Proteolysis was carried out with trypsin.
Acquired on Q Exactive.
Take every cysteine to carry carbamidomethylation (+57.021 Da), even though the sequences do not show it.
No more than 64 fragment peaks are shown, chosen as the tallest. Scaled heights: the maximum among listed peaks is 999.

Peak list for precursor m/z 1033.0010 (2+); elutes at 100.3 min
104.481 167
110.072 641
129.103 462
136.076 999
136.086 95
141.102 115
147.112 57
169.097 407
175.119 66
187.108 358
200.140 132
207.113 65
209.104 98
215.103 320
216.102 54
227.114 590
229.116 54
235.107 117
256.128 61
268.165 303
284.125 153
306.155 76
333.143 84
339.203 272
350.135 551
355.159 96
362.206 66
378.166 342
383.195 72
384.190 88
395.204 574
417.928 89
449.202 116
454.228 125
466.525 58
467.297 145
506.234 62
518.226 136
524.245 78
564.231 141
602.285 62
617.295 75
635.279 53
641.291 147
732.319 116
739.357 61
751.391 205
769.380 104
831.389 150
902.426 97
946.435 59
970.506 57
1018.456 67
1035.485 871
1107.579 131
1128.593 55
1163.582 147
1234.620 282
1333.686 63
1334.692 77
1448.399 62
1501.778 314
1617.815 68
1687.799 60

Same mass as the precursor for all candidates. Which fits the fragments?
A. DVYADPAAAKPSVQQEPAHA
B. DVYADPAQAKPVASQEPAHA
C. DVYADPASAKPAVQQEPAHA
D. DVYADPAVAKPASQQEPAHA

DVYADPAVAKPASQQEPAHA, listed as D. For the b and y ions, the match counts are 11 for A, 11 for B, 11 for C and 16 for D.

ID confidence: confident
Marked peaks:
m/z 227.114: y2
m/z 395.204: y4
m/z 524.245: y5
m/z 1035.485: y10
m/z 1163.582: y11
m/z 1234.620: y12
m/z 1333.686: y13
m/z 1501.778: y15
m/z 751.391: y15(2+)
m/z 215.103: b2
m/z 378.166: b3
m/z 449.202: b4
m/z 564.231: b5
m/z 732.319: b7
m/z 831.389: b8
m/z 902.426: b9
m/z 209.104: y2-H2O
m/z 506.234: y5-H2O
m/z 635.279: y6-NH3
m/z 1018.456: y10-NH3
m/z 187.108: a2
m/z 141.102: int(PA-CO)
m/z 169.097: int(PA)
m/z 200.140: int(AK)
m/z 207.113: int(YA-CO)
m/z 235.107: int(YA)
m/z 256.128: int(PAS)
m/z 268.165: int(PAV)
m/z 284.125: int(ADP)
m/z 306.155: int(PAH)
m/z 339.203: int(PAVA)
m/z 350.135: int(YAD)
m/z 355.159: int(QEP)
m/z 383.195: int(DPAV)
m/z 384.190: int(PASQ)
m/z 467.297: int(PAVAK)
m/z 641.291: int(PASQQE)
m/z 110.072: H immonium
m/z 136.076: Y immonium
m/z 1334.692: y13 isotope